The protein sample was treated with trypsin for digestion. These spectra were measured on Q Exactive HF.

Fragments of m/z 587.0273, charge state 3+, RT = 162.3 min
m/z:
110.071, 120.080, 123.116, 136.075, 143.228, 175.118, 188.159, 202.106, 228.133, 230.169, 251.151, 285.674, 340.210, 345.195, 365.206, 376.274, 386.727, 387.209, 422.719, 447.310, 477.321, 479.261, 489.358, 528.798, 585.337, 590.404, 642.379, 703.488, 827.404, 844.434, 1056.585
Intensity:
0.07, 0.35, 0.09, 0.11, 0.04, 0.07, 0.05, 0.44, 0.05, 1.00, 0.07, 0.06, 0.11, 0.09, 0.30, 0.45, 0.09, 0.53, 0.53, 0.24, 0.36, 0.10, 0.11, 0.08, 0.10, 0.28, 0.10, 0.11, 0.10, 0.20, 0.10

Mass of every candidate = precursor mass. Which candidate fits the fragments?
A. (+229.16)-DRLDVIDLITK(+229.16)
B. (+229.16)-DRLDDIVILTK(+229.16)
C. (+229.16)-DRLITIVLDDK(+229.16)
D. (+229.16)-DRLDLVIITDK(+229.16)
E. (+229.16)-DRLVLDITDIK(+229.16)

(+229.16)-DRLDDIVILTK(+229.16), choice B. Tally of matched b and y ions: 10 for A, 13 for B, 3 for C, 4 for D and 4 for E.

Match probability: 0.99
Peak annotations: {"tag ion": 230.169, "b2++": 251.151, "b1+": 345.195, "b4++": 365.206, "y1+": 376.274, "b5++": 422.719, "y2+": 477.321, "b6++": 479.261, "b7++": 528.798, "b8++": 585.337, "y3+": 590.404, "y4+": 703.488, "b5-NH3+": 827.404, "b5+": 844.434, "b7+": 1056.585}